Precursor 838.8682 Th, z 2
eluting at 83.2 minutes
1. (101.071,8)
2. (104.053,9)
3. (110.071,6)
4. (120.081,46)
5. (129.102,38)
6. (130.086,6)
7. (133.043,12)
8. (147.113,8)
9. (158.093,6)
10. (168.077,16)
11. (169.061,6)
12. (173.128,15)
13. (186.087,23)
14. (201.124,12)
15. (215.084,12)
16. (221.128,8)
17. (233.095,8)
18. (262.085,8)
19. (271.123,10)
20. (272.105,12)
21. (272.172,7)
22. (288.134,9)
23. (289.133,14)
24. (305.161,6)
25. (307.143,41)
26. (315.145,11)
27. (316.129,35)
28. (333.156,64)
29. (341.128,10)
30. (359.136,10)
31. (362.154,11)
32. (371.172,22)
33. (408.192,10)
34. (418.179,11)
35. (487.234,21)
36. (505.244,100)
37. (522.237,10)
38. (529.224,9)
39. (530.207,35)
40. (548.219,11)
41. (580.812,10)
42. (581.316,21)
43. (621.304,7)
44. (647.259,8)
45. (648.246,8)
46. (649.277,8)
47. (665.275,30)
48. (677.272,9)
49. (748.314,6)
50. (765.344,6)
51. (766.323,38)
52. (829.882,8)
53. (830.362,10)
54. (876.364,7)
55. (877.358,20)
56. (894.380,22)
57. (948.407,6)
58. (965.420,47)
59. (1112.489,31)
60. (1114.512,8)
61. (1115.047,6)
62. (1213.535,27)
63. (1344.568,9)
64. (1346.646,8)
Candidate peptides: {"QGFMTFAQTC(cam)PTC(cam)K": "99%"}
Modifications: carbamidomethylation on C10 and carbamidomethylation on C13; Monoisotopic mass: 1675.7157 Da; Mass error: +3.7 ppm; Matched intensity: 74%; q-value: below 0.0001; Precursor neutral mass: 1675.722 Da; Order taken from the database: Q1-G2
Peak annotations: 147.113 -> y1+ +K, 307.143 -> y2+ +C(cam), 408.192 -> y3+ +T, 505.244 -> y4+ +P, 665.275 -> y5+ +C(cam), 766.323 -> y6+ +T, 894.380 -> y7+ +Q, 965.420 -> y8+ +A, 1112.489 -> y9+ +F, 1213.535 -> y10+ +T, 1344.568 -> y11+ +M, 186.087 -> b2+ +QG, 333.156 -> b3+ +F, 129.102 -> y1-H2O+, 130.086 -> y1-NH3+, 289.133 -> y2-H2O+, 487.234 -> y4-H2O+, 647.259 -> y5-H2O+, 648.246 -> y5-NH3+, 748.314 -> y6-H2O+, 876.364 -> y7-H2O+, 877.358 -> y7-NH3+, 168.077 -> b2-H2O+, 169.061 -> b2-NH3+, 315.145 -> b3-H2O+, 316.129 -> b3-NH3+, 548.219 -> b5-NH3+, 765.344 -> b7-H2O+, 101.071 -> a1+, 158.093 -> a2+, 305.161 -> a3+, 215.084 -> internal MT-H2O, 233.095 -> internal MT, 262.085 -> internal TC(cam), 341.128 -> internal TC(cam)P-H2O, 359.136 -> internal TC(cam)P, 104.053 -> immonium M, 120.081 -> immonium F, 133.043 -> immonium C(cam)

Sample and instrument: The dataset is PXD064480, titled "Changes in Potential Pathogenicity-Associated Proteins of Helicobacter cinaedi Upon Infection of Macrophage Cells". Sample: Helicobacter cinaedi CCUG 18818 = ATCC BAA-847. Recorded for this sample: strain: ATCC BAA-847. Enzymatic digestion was performed using trypsin. Data were collected on Q Exactive HF.